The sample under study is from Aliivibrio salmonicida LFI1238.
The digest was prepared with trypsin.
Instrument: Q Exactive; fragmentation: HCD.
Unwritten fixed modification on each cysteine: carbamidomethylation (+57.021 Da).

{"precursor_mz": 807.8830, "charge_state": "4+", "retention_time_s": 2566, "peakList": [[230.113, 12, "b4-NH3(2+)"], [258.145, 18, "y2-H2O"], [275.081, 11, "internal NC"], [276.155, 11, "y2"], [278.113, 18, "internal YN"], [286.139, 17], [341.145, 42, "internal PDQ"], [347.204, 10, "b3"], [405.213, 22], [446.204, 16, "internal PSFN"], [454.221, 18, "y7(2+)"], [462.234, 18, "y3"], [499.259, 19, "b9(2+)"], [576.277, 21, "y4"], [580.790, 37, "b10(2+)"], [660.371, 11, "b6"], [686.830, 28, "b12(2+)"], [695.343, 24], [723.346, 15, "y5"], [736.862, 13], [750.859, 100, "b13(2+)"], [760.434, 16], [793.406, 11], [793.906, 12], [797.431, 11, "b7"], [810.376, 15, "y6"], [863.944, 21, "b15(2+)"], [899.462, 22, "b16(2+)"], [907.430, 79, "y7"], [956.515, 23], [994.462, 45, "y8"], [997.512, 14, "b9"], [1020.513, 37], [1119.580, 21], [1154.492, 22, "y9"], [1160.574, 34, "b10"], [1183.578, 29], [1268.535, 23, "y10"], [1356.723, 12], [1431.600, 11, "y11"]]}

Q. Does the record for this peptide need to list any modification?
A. The answer is no.

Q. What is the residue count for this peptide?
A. A total of 27 residues.

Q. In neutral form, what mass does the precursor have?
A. The expression (m/z − 1.00728) × 4 evaluates to 3227.503 Da.

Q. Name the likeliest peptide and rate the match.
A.
#1 KFAEAIHAEYPDQLLAYNCSPSFNWEK: confident

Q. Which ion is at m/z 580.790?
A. m/z 580.790 is identified as b10(2+), representing the first 10 residues (KFAEAIHAEY), charge 2+.

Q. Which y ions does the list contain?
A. y2, y3, y4, y5, y6, y7, y8, y9, y10 and y11.

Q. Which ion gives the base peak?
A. m/z 750.859 is b13(2+): the first 13 residues (KFAEAIHAEYPDQ), charge 2+.